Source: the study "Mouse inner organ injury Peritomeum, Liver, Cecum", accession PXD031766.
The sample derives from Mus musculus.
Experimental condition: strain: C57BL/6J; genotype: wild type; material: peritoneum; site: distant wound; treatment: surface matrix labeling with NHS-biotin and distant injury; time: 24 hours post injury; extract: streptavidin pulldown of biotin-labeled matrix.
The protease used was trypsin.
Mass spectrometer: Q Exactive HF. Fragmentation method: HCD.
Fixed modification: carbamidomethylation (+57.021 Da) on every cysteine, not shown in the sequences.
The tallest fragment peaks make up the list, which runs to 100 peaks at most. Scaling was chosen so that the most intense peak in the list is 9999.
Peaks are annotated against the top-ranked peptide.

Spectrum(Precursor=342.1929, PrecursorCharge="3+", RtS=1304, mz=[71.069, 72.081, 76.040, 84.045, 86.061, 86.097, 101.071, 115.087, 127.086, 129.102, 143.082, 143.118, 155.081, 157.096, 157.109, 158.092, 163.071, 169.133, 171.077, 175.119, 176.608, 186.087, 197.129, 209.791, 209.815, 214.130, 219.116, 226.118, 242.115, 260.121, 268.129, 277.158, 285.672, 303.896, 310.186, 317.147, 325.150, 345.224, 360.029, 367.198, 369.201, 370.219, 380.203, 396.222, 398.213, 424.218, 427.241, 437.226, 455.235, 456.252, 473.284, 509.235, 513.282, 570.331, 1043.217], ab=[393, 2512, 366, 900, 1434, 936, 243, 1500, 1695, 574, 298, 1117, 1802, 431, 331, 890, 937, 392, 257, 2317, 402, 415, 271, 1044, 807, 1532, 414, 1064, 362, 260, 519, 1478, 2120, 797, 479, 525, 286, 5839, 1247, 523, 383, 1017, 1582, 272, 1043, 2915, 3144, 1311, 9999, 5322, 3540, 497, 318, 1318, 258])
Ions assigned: 175.119 [y1], 345.224 [y3], 473.284 [y4], 570.331 [y5], 285.672 [y5^2], 214.130 [b2], 398.213 [b4], 455.235 [b5], 157.109 [y1-H2O], 158.092 [y1-NH3], 456.252 [y4-NH3], 277.158 [y5-NH3^2], 380.203 [b4-H2O], 437.226 [b5-H2O], 219.116 [b5-H2O^2], 370.219 [a4], 427.241 [a5], 127.086 [internal GP-CO], 155.081 [internal GP], 186.087 [internal QG], 226.118 [internal PQ], 242.115 [internal GPS], 396.222 [internal PQGI], 84.045 [immonium Q-NH3], 86.097 [immonium L/I], 101.071 [immonium Q]
Hits:
1. RGPSGPQGIR [very strong, 99%]
PTMs: none | Elemental formula: C42H73N17O13 | Theoretical neutral mass: 1023.5574 Da | Error: -0.5 ppm | Explained intensity: 70% | Source protein: Collagen alpha-2(I) chain (Col1a2, Q01149) | Location: 1002-1011 | Precursor neutral mass: 1023.557 Da